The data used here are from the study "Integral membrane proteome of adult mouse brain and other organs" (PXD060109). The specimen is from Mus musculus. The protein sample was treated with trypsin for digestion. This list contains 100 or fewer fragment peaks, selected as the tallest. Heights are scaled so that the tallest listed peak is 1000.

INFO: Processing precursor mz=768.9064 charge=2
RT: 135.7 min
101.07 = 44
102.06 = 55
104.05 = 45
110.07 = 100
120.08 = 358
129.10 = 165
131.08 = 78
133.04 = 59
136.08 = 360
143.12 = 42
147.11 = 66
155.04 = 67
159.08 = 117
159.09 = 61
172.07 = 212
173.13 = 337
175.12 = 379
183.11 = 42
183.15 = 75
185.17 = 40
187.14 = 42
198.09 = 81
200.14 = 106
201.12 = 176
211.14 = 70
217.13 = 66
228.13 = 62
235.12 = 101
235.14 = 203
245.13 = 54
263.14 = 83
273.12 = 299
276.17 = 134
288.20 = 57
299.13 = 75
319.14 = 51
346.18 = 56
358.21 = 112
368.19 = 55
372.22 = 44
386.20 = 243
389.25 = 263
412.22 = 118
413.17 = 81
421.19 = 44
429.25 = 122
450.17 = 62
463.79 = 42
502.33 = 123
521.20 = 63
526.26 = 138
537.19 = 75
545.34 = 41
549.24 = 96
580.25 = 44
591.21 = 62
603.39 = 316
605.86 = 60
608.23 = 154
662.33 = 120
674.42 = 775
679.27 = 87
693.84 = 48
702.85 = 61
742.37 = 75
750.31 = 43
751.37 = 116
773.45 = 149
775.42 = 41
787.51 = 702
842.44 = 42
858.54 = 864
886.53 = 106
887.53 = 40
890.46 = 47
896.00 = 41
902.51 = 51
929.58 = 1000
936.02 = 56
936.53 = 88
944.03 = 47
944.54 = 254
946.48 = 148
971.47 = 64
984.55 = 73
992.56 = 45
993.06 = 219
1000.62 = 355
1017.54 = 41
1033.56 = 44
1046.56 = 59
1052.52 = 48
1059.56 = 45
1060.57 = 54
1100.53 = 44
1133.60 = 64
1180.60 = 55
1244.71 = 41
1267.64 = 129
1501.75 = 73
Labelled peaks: 175.12 -> y1; 276.17 -> y2; 389.25 -> y3; 502.33 -> y4; 603.39 -> y5; 674.42 -> y6; 787.51 -> y7; 858.54 -> y8; 929.58 -> y9; 1000.62 -> y10; 159.08 -> b2; 273.12 -> b3; 386.20 -> b4; 537.19 -> b5; 608.23 -> b6; 679.27 -> b7; 750.31 -> b8; 372.22 -> y3-NH3; 1133.60 -> y11-H2O; 368.19 -> b4-H2O; 591.21 -> b6-NH3; 131.08 -> a2; 245.13 -> a3; 200.14 -> NL-CO internal; 228.13 -> NL internal; 450.17 -> ANLC(+47.98) internal
Call: SANLC(+47.98)AAALATILTR, probability 90%
Elemental formula: C63H113N19O23S
Monoisotopic mass: 1535.7977 Da
Bonds covered: 13 of 14
Taxon: Mus musculus
Neutral mass: 1535.798 Da
Residues the ladder does not order: S1-A2